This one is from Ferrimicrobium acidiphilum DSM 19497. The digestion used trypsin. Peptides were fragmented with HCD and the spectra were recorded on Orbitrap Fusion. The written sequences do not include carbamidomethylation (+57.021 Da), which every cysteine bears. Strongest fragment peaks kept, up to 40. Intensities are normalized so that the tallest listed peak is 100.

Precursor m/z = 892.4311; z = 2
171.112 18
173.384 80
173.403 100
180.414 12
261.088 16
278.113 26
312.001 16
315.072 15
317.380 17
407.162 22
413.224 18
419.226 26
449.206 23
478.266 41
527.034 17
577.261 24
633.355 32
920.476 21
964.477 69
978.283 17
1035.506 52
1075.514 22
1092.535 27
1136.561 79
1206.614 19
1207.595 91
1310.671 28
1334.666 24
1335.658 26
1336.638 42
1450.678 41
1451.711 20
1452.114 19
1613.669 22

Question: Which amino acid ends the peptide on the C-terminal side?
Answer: Residue: lysine (K).

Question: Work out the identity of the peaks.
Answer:
- 1207.595: y11
- 1136.561: y10
- 1035.506: y9
- 1336.638: y12
- 1450.678: y13
- 633.355: y6
- 419.226: y4
- 577.261: b5
- 920.476: y8
- 171.112: b2

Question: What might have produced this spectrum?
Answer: AVYNEATDTWTLNGTK (prob. 99%)

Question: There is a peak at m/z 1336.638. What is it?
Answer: The signal at m/z 1336.638 is annotated y12: the last 12 residues (EATDTWTLNGTK), charge 1+.

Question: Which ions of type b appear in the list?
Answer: b2 and b5.